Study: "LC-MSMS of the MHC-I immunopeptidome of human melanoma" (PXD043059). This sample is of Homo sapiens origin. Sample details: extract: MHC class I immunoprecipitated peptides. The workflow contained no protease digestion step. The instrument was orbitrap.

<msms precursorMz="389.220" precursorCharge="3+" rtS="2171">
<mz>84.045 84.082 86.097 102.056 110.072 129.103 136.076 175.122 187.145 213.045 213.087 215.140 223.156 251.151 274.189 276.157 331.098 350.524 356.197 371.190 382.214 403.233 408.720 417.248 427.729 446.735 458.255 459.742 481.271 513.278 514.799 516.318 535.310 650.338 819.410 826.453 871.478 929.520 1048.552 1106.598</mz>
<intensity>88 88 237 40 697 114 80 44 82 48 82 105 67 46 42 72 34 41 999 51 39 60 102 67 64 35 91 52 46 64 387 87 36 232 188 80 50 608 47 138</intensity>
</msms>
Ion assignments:
274.189,y2
403.233,y3
516.318,y4
458.255,y7²⁺
514.799,y8²⁺
251.151,b2
535.310,b4
650.338,b5
382.214,b6²⁺
446.735,b7²⁺
1048.552,b8
223.156,a2
513.278,int. LRQD
84.045,immonium E-H2O
86.097,immonium L/I
102.056,immonium E
110.072,immonium H
Putative peptide: HLRQDLERV - 99%
Mods: none
Monoisotopic mass: 1164.6364 Da
Cleavages seen: 7 of 8
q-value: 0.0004
Neutral mass: 1164.638 Da